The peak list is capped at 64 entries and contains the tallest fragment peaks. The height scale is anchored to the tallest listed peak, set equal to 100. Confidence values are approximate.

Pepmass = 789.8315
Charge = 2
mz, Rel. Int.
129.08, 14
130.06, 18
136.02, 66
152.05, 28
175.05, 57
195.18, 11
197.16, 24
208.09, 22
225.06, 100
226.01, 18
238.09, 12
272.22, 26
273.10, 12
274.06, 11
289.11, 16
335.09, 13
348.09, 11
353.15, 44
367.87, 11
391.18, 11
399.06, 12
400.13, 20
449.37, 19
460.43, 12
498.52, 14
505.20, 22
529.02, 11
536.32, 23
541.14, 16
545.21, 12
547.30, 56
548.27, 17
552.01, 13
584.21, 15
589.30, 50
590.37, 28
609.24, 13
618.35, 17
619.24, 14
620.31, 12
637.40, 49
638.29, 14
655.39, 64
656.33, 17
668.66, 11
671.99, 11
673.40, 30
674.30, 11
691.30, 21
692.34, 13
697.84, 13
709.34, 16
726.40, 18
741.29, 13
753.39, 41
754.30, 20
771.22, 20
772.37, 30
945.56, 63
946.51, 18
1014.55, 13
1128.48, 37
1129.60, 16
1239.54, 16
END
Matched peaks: 175.05 y(1); 197.16 a(2); 225.06 b(2); 335.09 b(3)-H2O; 353.15 b(3); 367.87 b(7)-H3PO4^2+; 391.18 y(3); 505.20 y(4); 536.32 b(5)-H3PO4; 618.35 y(5); 945.56 y(8); 946.51 y(8) iso1; 1014.55 y(9)-H3PO4; 1128.48 y(10)-H3PO4; 1129.60 y(10)-H3PO4 iso1
Peptide call: SHQNS[Phospho]PTELNTDR
Est. probability: 99%
Formula: C59H96N21O28P
Error: +0.8 ppm
Matched intensity: 31%
Bonds covered: 7 of 12
Protein: Retinoblastoma-like protein 2 (Rbl2, Q64700)
Location: 942-954
Precursor neutral mass: 1577.648 Da

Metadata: The analysed material came from Mus musculus. Analysis was carried out on Orbitrap Fusion Lumos. MS2 resolution: low (0.5 m/z tolerance).